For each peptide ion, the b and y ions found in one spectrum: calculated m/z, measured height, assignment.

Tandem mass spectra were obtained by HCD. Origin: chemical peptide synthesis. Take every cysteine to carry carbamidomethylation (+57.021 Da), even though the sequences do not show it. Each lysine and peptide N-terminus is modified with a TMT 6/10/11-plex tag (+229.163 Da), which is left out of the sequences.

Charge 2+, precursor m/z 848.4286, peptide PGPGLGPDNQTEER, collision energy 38
	(776.353 1000) "y6"
	(384.244 460) "b2"
	(304.162 440) "y2"
	(651.403 390) "b5"
	(175.119 380) "y1"
	(920.504 380) "b8"
	(708.424 330) "b6"
	(538.319 250) "b4"
	(1045.454 200) "y9"
	(1312.613 140) "y12"
	(988.433 110) "y8"
	(1369.634 100) "y13"
	(1034.547 90) "b9"
	(534.252 80) "y4"
	(662.310 60) "y5"
	(1158.539 60) "y10"
	(1215.560 60) "y11"
	(433.204 50) "y3"
	(1392.696 50) "b12"
	(891.380 40) "y7"
	(1162.605 40) "b10"
	(656.810 30) "y12(2+)"
	(481.297 20) "b3"

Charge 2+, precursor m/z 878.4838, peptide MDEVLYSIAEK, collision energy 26
	(476.238 1000) "b2"
	(817.433 840) "b5"
	(939.535 800) "y6"
	(376.276 790) "y1"
	(776.472 750) "y5"
	(704.349 700) "b4"
	(576.355 600) "y3"
	(980.496 600) "b6"
	(1052.619 560) "y7"
	(1280.730 540) "y9"
	(605.280 510) "b3"
	(505.318 410) "y2"
	(1380.692 360) "b10"
	(361.211 310) "b1"
	(1151.687 310) "y8"
	(1067.528 290) "b7"
	(689.440 250) "y4"
	(1251.649 230) "b9"
	(1395.757 230) "y10"
	(1180.612 210) "b8"

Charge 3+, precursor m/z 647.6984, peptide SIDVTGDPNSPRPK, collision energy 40
	(512.809 1000) "y7(2+)"
	(917.478 380) "b7"
	(545.313 340) "b3"
	(473.328 250) "y2"
	(317.202 130) "b1"
	(1024.610 130) "y7"
	(644.382 90) "b4"
	(430.286 60) "b2"
	(363.745 50) "y4(2+)"
	(376.276 40) "y1"
	(698.891 40) "y11(2+)"
	(745.429 40) "b5"
	(802.451 40) "b6"
	(1297.706 30) "y10"
	(407.261 20) "y5(2+)"
	(649.357 20) "y10(2+)"
	(726.482 20) "y4"
	(756.404 20) "y12(2+)"
	(1196.658 20) "y9"
	(812.946 10) "y13(2+)"
	(813.514 10) "y5"
	(927.557 10) "y6"

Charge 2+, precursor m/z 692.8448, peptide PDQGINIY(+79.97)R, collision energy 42
	(442.250 1000) "b2"
	(175.119 870) "y1"
	(627.330 680) "b4"
	(854.457 610) "b6"
	(418.149 260) "y2"
	(740.414 230) "b5"
	(815.381 200) "y6"
	(570.308 170) "b3"
	(645.276 140) "y4"
	(967.541 110) "b7"
	(531.233 90) "y3"
	(943.440 70) "y7"
	(1058.467 60) "y8"
	(758.360 50) "y5"

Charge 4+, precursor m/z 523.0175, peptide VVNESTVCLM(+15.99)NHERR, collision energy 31
	(566.261 1000) "y8(2+)"
	(542.350 780) "b3"
	(666.319 740) "y10(2+)"
	(615.795 640) "y9(2+)"
	(671.393 530) "b4"
	(428.307 480) "b2"
	(709.835 460) "y11(2+)"
	(329.239 400) "b1"
	(486.246 210) "y7(2+)"
	(175.119 130) "y1"
	(758.425 120) "b5"
	(859.472 120) "b6"
	(331.220 110) "y2"
	(774.356 80) "y12(2+)"
	(410.866 70) "y9(3+)"
	(429.704 50) "y6(2+)"
	(377.843 40) "y8(3+)"
	(166.114 30) "y2(2+)"
	(444.548 30) "y10(3+)"
	(356.186 20) "y5(2+)"
	(473.559 10) "y11(3+)"
	(597.322 10) "y4"
	(958.541 10) "b7"

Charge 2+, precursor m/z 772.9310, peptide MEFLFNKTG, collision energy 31
	(490.253 1000) "b2"
	(750.406 960) "b4"
	(795.456 890) "y5"
	(637.322 840) "b3"
	(648.388 740) "y4"
	(684.891 720) "b7(2+)"
	(1055.609 720) "y7"
	(1184.651 660) "y8"
	(361.211 650) "b1"
	(908.540 600) "y6"
	(897.474 530) "b5"
	(735.415 420) "b8(2+)"
	(1011.517 290) "b6"
	(534.345 280) "y3"

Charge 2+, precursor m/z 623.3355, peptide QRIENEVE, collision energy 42
	(500.275 1000) "b6(2+)"
	(435.753 310) "b5(2+)"
	(378.732 280) "b4(2+)"
	(148.060 240) "y1"
	(999.542 170) "b6"
	(549.809 160) "b7(2+)"
	(247.129 110) "y2"
	(870.500 100) "b5"
	(756.457 90) "b4"
	(358.229 60) "b1"
	(514.330 40) "b2"
	(888.442 30) "y7"

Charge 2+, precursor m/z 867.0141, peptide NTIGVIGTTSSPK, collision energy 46
	(344.213 1000) "b1"
	(445.261 920) "b2"
	(615.366 840) "b4"
	(473.328 800) "y2"
	(376.276 330) "y1"
	(558.345 290) "b3"
	(714.435 280) "b5"
	(560.361 100) "y3"
	(647.393 70) "y4"
	(827.519 50) "b6"
	(748.440 40) "y5"
	(906.509 40) "y7"
	(884.540 30) "b7"
	(849.488 20) "y6"
	(985.588 20) "b8"
	(1019.593 10) "y8"

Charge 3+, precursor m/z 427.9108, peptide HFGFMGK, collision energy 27
	(433.297 1000) "y2"
	(564.338 380) "y3"
	(286.163 350) "b3(2+)"
	(571.319 310) "b3"
	(359.697 300) "b4(2+)"
	(718.387 250) "b4"
	(367.229 210) "b1"
	(376.276 90) "y1"
	(257.652 60) "b2(2+)"
	(282.672 60) "y3(2+)"
	(711.406 60) "y4"
	(514.298 50) "b2"
	(768.428 40) "y5"
	(425.218 20) "b5(2+)"
	(356.207 10) "y4(2+)"